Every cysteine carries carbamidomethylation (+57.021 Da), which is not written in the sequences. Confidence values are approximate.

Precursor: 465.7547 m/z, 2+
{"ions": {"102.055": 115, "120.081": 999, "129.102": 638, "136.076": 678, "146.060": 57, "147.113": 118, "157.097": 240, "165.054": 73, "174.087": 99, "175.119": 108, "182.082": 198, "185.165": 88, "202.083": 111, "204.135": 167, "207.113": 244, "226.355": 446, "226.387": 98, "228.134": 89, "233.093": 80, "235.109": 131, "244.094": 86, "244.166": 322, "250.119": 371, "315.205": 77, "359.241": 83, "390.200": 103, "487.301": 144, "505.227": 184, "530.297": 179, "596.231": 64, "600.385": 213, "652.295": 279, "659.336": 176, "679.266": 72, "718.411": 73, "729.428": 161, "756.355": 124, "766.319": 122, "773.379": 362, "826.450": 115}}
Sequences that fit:
#1 NSELQALR 0.90
Theoretical neutral mass: 929.4930 Da
Mass error: +1.9 ppm
Matched intensity: 13%
Backbone bonds with an ion: 5 of 7
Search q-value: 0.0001
From protein: Myomegalin (PDE4DIP, Q5VU43)
Measured neutral mass: 929.495 Da
Order not shown by the fragments: N1-S2, A6-L7
Marked peaks: 175.119 y_1+, 359.241 y_3+, 487.301 y_4+, 600.385 y_5+, 729.428 y_6+, 202.083 b_2+, 174.087 a_2+, 102.055 E immonium

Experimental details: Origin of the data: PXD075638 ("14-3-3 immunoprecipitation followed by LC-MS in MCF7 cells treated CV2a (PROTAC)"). The biological material was derived from Homo sapiens. Conditions of this sample: strain: MCF7; material: cells; extract: pan-14-3-3 immunoprecipitation. Peptides were generated by digestion with trypsin. Spectra from Orbitrap Exploris 480, fragmentation method HCD.